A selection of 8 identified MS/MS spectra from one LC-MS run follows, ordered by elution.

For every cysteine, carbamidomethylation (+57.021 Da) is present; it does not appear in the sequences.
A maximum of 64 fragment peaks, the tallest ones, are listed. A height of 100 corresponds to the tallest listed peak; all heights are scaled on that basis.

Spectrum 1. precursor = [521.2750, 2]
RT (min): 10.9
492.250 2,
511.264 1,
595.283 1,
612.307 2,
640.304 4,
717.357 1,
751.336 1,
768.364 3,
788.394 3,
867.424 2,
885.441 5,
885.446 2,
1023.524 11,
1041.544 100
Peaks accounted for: 717.357 -> y6, 788.394 -> y7 +A, 885.441 -> y8 +P, 511.264 -> b5, 640.304 -> b6 +E, 768.364 -> b7 +Q, 867.424 -> b8 +V, 751.336 -> b7-NH3, 612.307 -> a6, 1041.544 -> parent
Best candidate: RPAGEEQVR - 90%

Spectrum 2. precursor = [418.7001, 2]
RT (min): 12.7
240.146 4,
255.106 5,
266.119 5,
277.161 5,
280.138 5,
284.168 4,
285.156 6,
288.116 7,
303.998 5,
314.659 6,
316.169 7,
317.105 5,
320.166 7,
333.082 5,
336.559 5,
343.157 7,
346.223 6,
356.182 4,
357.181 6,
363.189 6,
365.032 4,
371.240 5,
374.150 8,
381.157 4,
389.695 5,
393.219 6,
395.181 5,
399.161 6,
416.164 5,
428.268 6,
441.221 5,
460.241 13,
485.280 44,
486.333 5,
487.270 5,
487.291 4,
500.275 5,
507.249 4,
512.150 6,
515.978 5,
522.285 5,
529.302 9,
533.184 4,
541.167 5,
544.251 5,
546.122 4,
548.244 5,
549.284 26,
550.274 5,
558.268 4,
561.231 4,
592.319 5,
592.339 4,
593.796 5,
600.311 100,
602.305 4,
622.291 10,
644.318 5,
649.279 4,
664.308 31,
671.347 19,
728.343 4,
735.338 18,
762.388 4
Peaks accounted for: 549.284 -> y5, 664.308 -> y6 +D, 735.338 -> y7 +A, 288.116 -> b3 +TAD, 371.240 -> y3-CH4SO, 485.280 -> y5-CH4SO, 600.311 -> y6-CH4SO, 671.347 -> y7-CH4SO
Best candidate: TADGGIM[Oxidation]R - 90%

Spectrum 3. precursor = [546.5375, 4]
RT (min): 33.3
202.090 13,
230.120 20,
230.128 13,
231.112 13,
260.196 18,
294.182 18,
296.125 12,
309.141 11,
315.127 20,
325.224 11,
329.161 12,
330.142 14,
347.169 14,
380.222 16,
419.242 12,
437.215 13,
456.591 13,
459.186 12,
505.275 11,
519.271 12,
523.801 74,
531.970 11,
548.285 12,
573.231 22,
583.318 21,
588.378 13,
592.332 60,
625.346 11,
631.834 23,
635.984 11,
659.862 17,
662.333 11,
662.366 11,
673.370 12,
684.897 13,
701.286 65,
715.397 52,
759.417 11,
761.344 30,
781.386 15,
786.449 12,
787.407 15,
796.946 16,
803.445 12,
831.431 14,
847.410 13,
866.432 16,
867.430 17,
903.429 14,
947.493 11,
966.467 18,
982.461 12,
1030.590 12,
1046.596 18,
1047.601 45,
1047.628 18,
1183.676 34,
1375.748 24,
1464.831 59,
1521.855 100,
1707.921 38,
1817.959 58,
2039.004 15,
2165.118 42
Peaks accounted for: 260.196 -> y2 +LK, 1046.596 -> y9, 523.801 -> y9²⁺, 592.332 -> y10²⁺ +H, 456.591 -> y12³⁺ +LA, 1464.831 -> y13 +P, 1521.855 -> y14 +G, 796.946 -> y15²⁺ +A, 1707.921 -> y16 +D, 347.169 -> b3 +QFA, 583.318 -> y10-H2O²⁺, 329.161 -> b3-H2O, 330.142 -> b3-NH3, 459.186 -> b4-NH3, 573.231 -> b5-H2O, 701.286 -> b7-H2O, 982.461 -> b10-H2O, 419.242 -> int PLAH
Best candidate: QFAEDAGPLAHPVRPSSYLK - 90%

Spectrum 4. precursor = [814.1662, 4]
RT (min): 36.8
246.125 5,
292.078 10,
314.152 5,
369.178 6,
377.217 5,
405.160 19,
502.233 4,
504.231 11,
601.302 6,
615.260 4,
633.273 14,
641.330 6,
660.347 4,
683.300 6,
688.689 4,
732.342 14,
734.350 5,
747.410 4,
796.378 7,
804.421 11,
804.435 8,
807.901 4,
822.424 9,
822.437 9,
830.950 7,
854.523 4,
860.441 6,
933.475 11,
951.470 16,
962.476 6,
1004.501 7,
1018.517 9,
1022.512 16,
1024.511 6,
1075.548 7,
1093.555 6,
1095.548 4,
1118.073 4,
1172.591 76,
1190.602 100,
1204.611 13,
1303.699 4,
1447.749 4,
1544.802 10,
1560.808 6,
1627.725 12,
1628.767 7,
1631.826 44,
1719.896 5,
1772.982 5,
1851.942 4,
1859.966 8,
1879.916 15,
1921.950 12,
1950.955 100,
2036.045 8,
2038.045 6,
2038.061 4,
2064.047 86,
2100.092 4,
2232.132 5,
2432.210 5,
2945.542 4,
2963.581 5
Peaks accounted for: 822.437 -> y7, 951.470 -> y8 +E, 1022.512 -> y9 +A, 1093.555 -> y10 +A, 1190.602 -> y11 +P, 1303.699 -> y12 +L, 292.078 -> b2 +MC, 405.160 -> b3 +L, 504.231 -> b4 +V, 633.273 -> b5 +E, 732.342 -> b6 +V, 860.441 -> b7 +K, 1719.896 -> b16, 1879.916 -> b17 +C, 1950.955 -> b18 +A, 2064.047 -> b19 +L, 688.689 -> b19³⁺, 2232.132 -> b21 +PA, 2432.210 -> b23 +AE, 377.217 -> y3-H2O, 747.410 -> y6-H2O, 804.421 -> y7-H2O, 933.475 -> y8-H2O, 1004.501 -> y9-H2O, 1075.548 -> y10-H2O, 1172.591 -> y11-H2O, 2945.542 -> y28-NH3, 615.260 -> b5-H2O, 660.347 -> b12-NH3²⁺, 1544.802 -> b14-NH3, 2036.045 -> a19, 369.178 -> int PAAE, 502.233 -> int CLVE
Best candidate: MCLVEVKPGPPKPQASCALPAAEGQEIFTK - 90%

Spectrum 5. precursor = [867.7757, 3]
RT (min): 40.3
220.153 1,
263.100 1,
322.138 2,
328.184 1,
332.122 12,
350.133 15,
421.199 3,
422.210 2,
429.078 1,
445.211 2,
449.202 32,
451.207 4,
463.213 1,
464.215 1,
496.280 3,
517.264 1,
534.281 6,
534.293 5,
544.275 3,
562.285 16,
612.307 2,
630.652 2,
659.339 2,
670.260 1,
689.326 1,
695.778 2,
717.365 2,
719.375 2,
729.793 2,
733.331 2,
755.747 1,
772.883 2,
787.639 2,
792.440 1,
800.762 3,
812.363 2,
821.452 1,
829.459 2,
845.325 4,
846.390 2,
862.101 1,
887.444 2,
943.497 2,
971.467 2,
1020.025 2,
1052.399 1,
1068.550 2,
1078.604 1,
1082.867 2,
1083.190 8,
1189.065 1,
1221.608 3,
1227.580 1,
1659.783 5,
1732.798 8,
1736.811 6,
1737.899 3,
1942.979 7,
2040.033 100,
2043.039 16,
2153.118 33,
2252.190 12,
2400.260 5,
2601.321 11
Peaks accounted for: 971.467 -> y9, 1221.608 -> y11 +HL, 772.883 -> y14²⁺ +SHV, 1659.783 -> y15 +D, 1942.979 -> y18 +GLI, 2040.033 -> y19 +P, 2153.118 -> y20 +L, 2252.190 -> y21 +V, 350.133 -> b3 +DSF, 449.202 -> b4 +V, 562.285 -> b5 +L, 659.339 -> b6 +P, 1068.550 -> y20-NH3²⁺, 332.122 -> b3-H2O, 544.275 -> b5-H2O, 322.138 -> a3, 534.293 -> a5, 862.101 -> parent-NH3³⁺, 2601.321 -> parent
Best candidate: DSFVLPGLIDSHVHLTGQQNPNGR - 90%

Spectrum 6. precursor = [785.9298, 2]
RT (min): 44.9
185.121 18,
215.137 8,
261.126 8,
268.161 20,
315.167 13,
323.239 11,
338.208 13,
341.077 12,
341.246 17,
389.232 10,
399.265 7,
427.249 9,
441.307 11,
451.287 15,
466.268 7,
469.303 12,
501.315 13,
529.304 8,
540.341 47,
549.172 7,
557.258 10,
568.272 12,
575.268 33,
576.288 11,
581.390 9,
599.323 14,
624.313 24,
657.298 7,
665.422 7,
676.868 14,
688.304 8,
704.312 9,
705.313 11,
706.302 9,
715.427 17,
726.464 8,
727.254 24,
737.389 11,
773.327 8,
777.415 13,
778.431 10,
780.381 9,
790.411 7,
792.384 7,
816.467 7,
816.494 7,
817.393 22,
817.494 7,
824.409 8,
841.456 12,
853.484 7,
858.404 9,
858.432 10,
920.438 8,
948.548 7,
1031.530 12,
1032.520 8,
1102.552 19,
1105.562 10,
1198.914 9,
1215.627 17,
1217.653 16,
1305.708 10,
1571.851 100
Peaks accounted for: 575.268 -> y5, 704.312 -> y6 +E, 817.393 -> y7 +L, 1031.530 -> y9 +LT, 1102.552 -> y10 +A, 469.303 -> b4, 540.341 -> b5 +A, 557.258 -> y5-H2O, 599.323 -> y11-H2O²⁺, 338.208 -> b3-H2O, 451.287 -> b4-H2O, 215.137 -> a2, 441.307 -> a4, 777.415 -> parent-NH3²⁺
Best candidate: ELLLALTLEPEDSK - 90%

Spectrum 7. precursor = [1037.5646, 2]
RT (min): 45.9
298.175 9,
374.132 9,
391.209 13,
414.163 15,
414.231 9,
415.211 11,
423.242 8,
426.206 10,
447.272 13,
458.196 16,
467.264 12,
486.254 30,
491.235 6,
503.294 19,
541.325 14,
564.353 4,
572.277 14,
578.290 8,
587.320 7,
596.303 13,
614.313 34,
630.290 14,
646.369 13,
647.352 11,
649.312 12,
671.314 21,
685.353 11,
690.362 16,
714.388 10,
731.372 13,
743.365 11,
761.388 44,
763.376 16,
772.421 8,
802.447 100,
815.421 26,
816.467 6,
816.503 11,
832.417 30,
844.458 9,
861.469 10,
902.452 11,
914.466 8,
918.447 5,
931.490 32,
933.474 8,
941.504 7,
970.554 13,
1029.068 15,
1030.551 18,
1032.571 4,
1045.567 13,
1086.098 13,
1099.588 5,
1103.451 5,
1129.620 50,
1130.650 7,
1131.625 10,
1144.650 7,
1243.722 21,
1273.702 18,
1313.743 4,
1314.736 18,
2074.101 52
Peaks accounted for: 802.447 -> y8, 931.490 -> y9 +E, 1030.551 -> y10 +V, 1129.620 -> y11 +V, 1313.743 -> y13 +AI, 486.254 -> b5, 614.313 -> b7 +GA, 761.388 -> b8 +F, 832.417 -> b9 +A, 914.466 -> y9-NH3, 596.303 -> b7-H2O, 743.365 -> b8-H2O
Best candidate: LTAEAGAFAIVVEGVAESLAR - 90%

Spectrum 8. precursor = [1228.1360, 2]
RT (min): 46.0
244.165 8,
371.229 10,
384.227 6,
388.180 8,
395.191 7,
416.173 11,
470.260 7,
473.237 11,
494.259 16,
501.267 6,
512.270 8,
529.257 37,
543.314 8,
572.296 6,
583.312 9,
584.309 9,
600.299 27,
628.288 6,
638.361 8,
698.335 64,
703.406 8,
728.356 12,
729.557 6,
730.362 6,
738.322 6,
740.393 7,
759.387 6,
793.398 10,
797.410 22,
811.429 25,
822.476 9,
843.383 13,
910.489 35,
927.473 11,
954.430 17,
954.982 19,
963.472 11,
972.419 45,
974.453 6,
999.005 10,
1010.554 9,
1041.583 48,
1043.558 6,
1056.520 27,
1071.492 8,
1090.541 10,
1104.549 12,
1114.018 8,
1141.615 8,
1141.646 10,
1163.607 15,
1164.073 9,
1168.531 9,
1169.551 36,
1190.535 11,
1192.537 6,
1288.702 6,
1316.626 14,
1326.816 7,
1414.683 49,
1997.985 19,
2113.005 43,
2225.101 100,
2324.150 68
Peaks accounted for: 1041.583 -> y10, 416.173 -> b5, 529.257 -> b6 +I, 600.299 -> b7 +A, 728.356 -> b8 +Q, 843.383 -> b9 +D, 972.419 -> b10 +E, 1168.531 -> b12 +PV, 1414.683 -> b14 +FV, 2225.101 -> b22, 2324.150 -> b23 +V, 954.430 -> b10-H2O, 388.180 -> a5, 501.267 -> a6, 473.237 -> int EPVF, 512.270 -> int PLETA, 583.312 -> int PLETAA
Best candidate: AGSEAIAQDEPVFVPLETAADLVL - 90%

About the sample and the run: The sample derives from Caulobacter vibrioides NA1000. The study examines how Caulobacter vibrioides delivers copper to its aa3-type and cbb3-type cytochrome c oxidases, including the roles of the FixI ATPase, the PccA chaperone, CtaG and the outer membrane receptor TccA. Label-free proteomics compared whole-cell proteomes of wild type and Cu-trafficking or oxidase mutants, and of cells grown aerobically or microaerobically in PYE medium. Experimental condition: strain: NA1000; material: whole cells. The proteins had been digested by trypsin. MS used: timsTOF Pro.